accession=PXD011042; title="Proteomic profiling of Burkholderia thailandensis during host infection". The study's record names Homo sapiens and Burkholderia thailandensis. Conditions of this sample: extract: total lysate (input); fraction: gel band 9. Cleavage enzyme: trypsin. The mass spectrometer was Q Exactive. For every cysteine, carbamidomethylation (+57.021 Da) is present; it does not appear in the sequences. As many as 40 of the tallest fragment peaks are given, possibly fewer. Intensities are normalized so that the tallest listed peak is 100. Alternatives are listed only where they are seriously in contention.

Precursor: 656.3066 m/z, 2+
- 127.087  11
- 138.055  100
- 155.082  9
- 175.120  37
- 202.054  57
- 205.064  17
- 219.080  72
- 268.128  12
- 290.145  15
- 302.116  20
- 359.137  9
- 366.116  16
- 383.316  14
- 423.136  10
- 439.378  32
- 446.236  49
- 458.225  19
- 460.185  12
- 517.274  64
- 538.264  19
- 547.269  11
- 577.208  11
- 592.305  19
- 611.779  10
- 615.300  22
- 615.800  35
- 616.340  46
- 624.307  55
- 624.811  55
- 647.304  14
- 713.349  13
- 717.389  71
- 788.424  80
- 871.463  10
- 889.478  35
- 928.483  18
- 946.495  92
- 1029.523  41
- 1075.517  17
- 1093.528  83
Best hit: AM[+15.9949]M[+15.9949]GTATVAGVDR
Est. probability: 0.99
Chemical formula: C51H90N16O20S2
Theoretical neutral mass: 1310.5959 Da
Backbone bonds with an ion: 10 of 12
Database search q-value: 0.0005
Protein match: Cell division protein FtsZ (ftsZ, A0AAW9CXW0)
Position in protein: 222-234
Taxon: Burkholderia thailandensis
Peak identities:
- 175.120: y1
- 290.145: y2
- 446.236: y4
- 517.274: y5
- 616.340: y6
- 717.389: y7
- 788.424: y8
- 889.478: y9
- 946.495: y10
- 1093.528: y11
- 547.269: y11(2+)
- 219.080: b2
- 366.116: b3
- 423.136: b4
- 871.463: y9-18
- 928.483: y10-18
- 1075.517: y11-18
- 538.264: y11-18(2+)
- 611.779: y12-18(2+)
- 155.082: b2-64
- 302.116: b3-64
- 359.137: b4-64
- 460.185: b5-64
- 577.208: b6-18
- 624.307: precursor-64(2+)
- 647.304: precursor-18(2+)
- 205.064: internal M[+15.9949]G
- 624.811: precursor-64(2+) iso1